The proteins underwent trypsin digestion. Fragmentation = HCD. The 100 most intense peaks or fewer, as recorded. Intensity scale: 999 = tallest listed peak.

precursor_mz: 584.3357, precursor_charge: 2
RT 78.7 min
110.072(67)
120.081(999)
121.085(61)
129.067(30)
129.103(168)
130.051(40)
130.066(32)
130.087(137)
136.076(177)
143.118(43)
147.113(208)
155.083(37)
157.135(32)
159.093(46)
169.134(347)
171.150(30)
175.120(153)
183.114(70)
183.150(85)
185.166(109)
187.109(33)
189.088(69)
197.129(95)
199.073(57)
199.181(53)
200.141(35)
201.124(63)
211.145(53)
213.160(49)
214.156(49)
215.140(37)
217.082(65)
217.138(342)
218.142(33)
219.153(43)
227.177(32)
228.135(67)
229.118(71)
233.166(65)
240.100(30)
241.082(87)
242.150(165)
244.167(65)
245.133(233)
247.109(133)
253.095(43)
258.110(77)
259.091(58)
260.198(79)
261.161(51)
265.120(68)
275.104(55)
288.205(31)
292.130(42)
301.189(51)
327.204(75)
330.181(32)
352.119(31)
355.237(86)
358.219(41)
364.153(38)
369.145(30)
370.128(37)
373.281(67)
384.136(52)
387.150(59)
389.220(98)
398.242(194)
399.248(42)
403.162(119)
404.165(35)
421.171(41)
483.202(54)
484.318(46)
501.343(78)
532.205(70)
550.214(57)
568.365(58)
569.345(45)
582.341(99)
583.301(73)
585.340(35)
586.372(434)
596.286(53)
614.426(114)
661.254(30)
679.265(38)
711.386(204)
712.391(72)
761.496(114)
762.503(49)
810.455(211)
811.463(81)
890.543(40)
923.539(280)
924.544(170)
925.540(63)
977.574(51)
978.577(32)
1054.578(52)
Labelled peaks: Imm-F at 120.081, Imm-F+i at 121.085, y1 at 175.120, a2 at 217.138, a2+i at 218.142, b2 at 245.133, y2 at 288.205, b3 at 358.219, y4 at 582.341, y5 at 711.386, y5+i at 712.391, y6 at 810.455, y6+i at 811.463, y7 at 923.539, y7+i at 924.544, y7+2i at 925.540, y8 at 1054.578
Top hit: LMLVEFFLR
Conf.: confident, 99%
Runners-up: none
Formula: C57H90N12O12S
Monoisotopic mass: 1166.6522 Da
Mass error: +4.0 ppm
Explained intensity: 34%
Backbone bonds with an ion: 7 of 8
Residues whose order the peaks leave open: none